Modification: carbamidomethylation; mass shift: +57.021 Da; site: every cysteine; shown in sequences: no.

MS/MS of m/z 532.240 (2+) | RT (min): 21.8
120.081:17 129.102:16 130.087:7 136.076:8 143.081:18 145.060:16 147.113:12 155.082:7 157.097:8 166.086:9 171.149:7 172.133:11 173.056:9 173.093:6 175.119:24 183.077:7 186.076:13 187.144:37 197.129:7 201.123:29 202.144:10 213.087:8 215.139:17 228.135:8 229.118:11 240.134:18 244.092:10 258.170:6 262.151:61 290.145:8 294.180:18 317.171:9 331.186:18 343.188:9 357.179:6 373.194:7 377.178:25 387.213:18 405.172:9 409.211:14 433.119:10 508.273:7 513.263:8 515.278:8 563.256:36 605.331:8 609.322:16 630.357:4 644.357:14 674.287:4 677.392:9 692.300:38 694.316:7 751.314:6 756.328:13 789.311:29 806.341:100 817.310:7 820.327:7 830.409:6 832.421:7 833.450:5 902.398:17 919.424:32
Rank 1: (+43.01)-TLNEWDSR
Reliability: near certain
Modifications: carbamylation on the N-terminus; Explained intensity: 44%; Cleavages seen: 7 of 7; Residues the ladder does not order: none
Peak identities: {"175.119": "y1", "262.151": "y2", "377.178": "y3", "563.256": "y4", "692.300": "y5", "806.341": "y6", "919.424": "y7", "145.060": "b1", "674.287": "y5-H2O", "789.311": "y6-NH3", "902.398": "y7-NH3", "240.134": "b2-H2O", "228.135": "int LN", "244.092": "int NE", "357.179": "int LNE"}

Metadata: Material from Homo sapiens was analysed. Conditions of this sample: run type: fraction series; strain: HEK293; material: cells; fraction: 03. Protease: trypsin. Fragmentation: HCD.